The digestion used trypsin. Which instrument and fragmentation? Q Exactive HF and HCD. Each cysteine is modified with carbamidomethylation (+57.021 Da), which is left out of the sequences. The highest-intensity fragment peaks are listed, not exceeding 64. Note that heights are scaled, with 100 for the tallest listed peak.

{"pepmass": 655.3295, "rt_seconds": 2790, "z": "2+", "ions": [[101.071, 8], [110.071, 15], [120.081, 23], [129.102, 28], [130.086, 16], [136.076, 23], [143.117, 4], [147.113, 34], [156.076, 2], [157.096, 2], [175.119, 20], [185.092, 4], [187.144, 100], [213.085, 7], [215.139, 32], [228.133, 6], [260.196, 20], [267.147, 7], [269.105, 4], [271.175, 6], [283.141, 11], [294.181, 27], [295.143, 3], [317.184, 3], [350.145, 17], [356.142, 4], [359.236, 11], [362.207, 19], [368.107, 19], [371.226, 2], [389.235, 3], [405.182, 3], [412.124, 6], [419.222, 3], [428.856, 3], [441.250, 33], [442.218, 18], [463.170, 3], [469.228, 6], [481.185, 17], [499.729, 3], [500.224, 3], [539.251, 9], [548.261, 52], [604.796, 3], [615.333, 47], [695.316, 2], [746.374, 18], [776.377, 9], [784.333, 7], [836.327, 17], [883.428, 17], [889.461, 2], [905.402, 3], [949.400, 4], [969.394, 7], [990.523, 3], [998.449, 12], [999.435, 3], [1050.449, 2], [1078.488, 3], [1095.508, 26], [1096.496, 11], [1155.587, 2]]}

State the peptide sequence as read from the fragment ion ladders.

Converting the precursor at m/z 655.3295 (2+) to neutral mass gives 1308.644 Da.

y ions, from the C-terminus, starting at water plus a proton (19.018):
y1 147.113: +128.095 = K
y2 260.196: +113.083 = L/I
y3 389.235: +129.039 = E
y5 615.333: +226.098 = a gap that could be E + P
y6 746.374: +131.041 = M
y7 883.428: +137.054 = H
y8 998.449: +115.021 = D
y9 1095.508: +97.059 = P
The last y ion falls 214.14 short of MH+, which corresponds to a gap that could be L/I + T

b series, read from the N-terminus, beginning at a proton (1.007):
b2 215.139: +214.132 = a gap that could be L/I + T
b ion 695.316: +480.177 = residues left unassigned
b ion 1050.449: +355.133 = residues left unassigned
From the final b ion to the whole peptide (MH+ minus water): 241.19 = a gap that could be K + L/I

Reading, N- to C-terminus: {214.132}PDHM{226.098}ELK (unresolved stretches are given as masses). Any L could be I.

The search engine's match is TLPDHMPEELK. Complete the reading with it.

The gap of 214.132 is TL, calculated 214.132.
The gap of 226.098 is PE, calculated 226.095.
Whole peptide: calculated 1308.638 Da, measured 1308.644.

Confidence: 0.99
Ions assigned: 187.144: a2; 548.261: y9++; 615.333: y5; 147.113: y1; 215.139: b2; 129.102: y1-H2O; 294.181: b3-H2O; 1095.508: y9; 260.196: y2; 442.218: y7++; 746.374: y6; 481.185: int PDHM; 350.145: int PDH; 883.428: y7; 130.086: y1-NH3; 110.071: Imm-H; 998.449: y8; 539.251: y9-H2O++; 213.085: int PD; 469.228: int PEEL; 269.105: int HM; 356.142: int PEE; 185.092: int PD-CO; 499.729: y8++; 1078.488: y9-NH3; 389.235: y3; 604.796: y10++; 695.316: b6; 371.226: y3-H2O; 1050.449: b9